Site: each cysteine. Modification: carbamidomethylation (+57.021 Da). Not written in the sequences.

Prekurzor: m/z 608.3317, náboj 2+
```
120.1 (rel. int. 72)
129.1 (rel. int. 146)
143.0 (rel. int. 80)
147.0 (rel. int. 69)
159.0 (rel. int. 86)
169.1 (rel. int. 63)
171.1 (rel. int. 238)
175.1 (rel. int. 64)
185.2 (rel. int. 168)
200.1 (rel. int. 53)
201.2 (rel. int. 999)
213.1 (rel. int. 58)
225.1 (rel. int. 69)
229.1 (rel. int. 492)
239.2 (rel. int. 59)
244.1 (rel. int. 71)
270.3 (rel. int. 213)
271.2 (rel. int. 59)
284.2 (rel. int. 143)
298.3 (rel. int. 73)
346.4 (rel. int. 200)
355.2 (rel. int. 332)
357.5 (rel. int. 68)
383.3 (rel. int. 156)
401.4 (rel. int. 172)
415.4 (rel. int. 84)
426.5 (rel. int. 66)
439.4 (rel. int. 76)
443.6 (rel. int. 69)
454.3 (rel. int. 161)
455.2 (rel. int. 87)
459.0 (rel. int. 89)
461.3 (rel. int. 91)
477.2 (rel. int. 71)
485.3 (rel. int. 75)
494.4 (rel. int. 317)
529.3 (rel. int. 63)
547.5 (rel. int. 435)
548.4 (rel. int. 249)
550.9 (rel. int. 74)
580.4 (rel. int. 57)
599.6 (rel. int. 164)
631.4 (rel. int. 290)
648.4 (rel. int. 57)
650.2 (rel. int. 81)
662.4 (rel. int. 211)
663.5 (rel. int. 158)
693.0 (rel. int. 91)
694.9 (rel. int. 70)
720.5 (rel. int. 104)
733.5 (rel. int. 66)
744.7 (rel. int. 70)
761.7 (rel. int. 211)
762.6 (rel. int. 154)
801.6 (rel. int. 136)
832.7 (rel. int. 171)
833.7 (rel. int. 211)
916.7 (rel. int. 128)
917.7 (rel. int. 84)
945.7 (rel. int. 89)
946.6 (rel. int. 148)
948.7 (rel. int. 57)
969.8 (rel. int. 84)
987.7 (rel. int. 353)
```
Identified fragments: 201.2: a2, 229.1: b2, 987.7: y10, 494.4: y10++, 631.4: y6, 346.4: y3, 401.4: y8++, 599.6: precursor-H2O++, 454.3: b5-H2O, 129.1: y1-H2O, 801.6: y8, 916.7: y9, 461.3: y4, 459.0: y9++, 917.7: y9 iso1, 415.4: b4, 550.9: y11++, 200.1: y2-H2O
Suggested sequence: DIADGLGLDKAK (0.99)
Formula: C52H90N14O19; Explained intensity: 43%; Backbone bonds with an ion: 7 of 11; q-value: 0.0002; Precursor neutral mass: 1214.649 Da; Order taken from the database: G5-L6, G7-L8, K10-K12

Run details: The sample is from Methylorubrum extorquens PA1. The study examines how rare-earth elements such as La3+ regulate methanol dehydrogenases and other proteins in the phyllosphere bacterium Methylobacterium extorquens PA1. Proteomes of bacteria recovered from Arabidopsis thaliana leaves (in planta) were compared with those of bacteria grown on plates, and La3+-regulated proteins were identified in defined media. Recorded for this sample: strain: PA1; material: bacterial cells. Digest: trypsin. Mass spectrometer: Orbitrap Fusion. Fragmentation method: HCD. Fragment masses are of low resolution, good to about 0.5 m/z.